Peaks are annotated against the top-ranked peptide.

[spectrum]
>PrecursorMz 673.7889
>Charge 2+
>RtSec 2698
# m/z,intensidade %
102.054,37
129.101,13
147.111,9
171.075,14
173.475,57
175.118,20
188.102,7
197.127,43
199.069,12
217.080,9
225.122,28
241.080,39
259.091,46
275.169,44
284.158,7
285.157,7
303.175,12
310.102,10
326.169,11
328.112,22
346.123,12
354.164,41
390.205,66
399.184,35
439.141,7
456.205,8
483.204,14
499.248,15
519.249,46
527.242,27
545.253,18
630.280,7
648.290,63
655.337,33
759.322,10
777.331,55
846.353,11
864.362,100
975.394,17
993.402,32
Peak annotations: {"175.12": "y1 +R", "303.18": "y2 +Q", "390.21": "y3 +S", "519.25": "y4 +E", "648.29": "y5 +E", "777.33": "y6 +E", "864.36": "y7 +S", "993.40": "y8 +E", "225.12": "b2 +(pyro)-QL", "354.16": "b3 +E", "483.20": "b4 +E", "630.28": "y5-H2O", "759.32": "y6-H2O", "846.35": "y7-H2O", "975.39": "y8-H2O", "197.13": "a2", "326.17": "a3", "199.07": "int. ES-H2O", "217.08": "int. ES", "241.08": "int. EE-H2O", "259.09": "int. EE", "328.11": "int. EES-H2O", "346.12": "int. EES", "102.05": "Imm-E"}
First choice: (pyro)-QLEESEEESQR (0.99)
PTMs: cyclisation to pyroglutamate on the N-terminus | Precursor error: -0.1 ppm | Share of listed intensity explained: 71% | Bonds covered: 9 of 10 | Protein match: Myosin-11-like isoform X1 (ROHU_015601, A0A498NNZ3) | Protein's organism: Labeo rohita | Stretches of unproven order: Q1-L2

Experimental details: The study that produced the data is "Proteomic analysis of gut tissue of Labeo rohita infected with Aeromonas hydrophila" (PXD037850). Sample from Labeo rohita. Experimental condition: material: intestine tissue; treatment: vehicle (PBS injection); time: 48 hours post infection. The proteins were cleaved with trypsin. The instrument was Orbitrap Fusion, and the fragmentation method was HCD.